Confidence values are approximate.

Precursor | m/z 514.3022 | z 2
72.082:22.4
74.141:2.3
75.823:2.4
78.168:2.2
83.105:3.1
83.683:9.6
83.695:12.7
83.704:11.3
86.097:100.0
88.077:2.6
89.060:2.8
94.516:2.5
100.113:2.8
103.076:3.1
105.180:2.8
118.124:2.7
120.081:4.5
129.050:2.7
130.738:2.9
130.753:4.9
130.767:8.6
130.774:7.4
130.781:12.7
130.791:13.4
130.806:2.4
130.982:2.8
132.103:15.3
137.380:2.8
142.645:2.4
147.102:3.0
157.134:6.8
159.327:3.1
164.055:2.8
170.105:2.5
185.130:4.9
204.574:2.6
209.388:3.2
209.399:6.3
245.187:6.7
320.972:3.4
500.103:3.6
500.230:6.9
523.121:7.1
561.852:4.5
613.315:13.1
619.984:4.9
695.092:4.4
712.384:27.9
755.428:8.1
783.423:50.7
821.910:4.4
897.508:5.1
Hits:
1) MRPDIVALL, probability 98%
Modified residues: none; Monoisotopic mass: 1026.5896 Da; Precursor mass error: +0.3 ppm; Neutral mass: 1026.590 Da; Order taken from the database: M1-D4
Interpreted peaks: y1 at 132.10 | y2 at 245.19 | b4 at 500.23 | b5 at 613.32 | b6 at 712.38 | b7 at 783.42 | a7 at 755.43 | int AL-CO at 157.13 | int AL at 185.13 | imm V at 72.08 | imm L/I at 86.10

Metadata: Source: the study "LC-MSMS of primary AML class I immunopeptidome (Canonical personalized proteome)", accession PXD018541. Species: Homo sapiens. Recorded for this sample: material: leukemic blasts; clinical group: acute myeloid leukemia; extract: MHC class I peptides. Peptides analyzed as is, no protease digest. Spectrometer: Q Exactive HF.